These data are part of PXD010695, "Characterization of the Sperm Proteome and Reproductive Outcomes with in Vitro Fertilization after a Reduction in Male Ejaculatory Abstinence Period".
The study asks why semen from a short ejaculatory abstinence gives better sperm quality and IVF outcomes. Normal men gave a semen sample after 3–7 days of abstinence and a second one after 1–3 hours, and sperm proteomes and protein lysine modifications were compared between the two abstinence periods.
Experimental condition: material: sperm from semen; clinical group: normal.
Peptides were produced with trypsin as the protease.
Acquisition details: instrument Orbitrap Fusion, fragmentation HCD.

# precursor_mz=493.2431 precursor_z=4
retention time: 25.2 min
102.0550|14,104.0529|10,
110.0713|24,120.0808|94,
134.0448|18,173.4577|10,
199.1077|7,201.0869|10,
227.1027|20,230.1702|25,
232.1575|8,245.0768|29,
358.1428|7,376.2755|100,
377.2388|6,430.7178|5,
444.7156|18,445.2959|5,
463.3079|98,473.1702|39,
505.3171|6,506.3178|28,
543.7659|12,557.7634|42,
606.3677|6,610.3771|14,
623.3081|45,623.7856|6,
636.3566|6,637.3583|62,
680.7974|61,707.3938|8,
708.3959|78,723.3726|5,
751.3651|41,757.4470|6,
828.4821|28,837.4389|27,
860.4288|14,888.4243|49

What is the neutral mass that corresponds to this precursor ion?
Taking the proton mass 1.00728 off the m/z and then multiplying by 4 gives 1968.943 Da.

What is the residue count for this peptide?
12 residues long.

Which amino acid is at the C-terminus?
Lysine [K].

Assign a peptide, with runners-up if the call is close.
(tmt)-FMDQHPEMDFSK(tmt)
Certainty: 99%

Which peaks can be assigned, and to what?
y_1 at 376.2755, y_2 at 463.3079, imm F at 120.0808, b_9 2+ at 680.7974, b_5 at 888.4243, b_3 at 623.3081, b_7 2+ at 557.7634, b_4 at 751.3651, int(PEMD) at 473.1702, tag ion at 230.1702, imm H at 110.0713, int(PE) at 227.1027, b_5 2+ at 444.7156, y_3 at 610.3771, a_5 at 860.4288, imm E at 102.0550, imm M at 104.0529, y_4-H2O at 707.3938, y_2 2+ at 232.1575, int(PEM) at 358.1428, int(PE-CO) at 199.1077, b_1 at 377.2388, y_2-H2O at 445.2959, a_4 at 723.3726

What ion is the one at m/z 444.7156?
m/z 444.7156 is identified as b_5 2+, representing the first 5 residues (FMDQH), charge 2+.

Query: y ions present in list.
y1, y2 and y3.

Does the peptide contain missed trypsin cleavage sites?
Missed cleavages: none.

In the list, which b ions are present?
b1, b3, b4, b5, b7 and b9.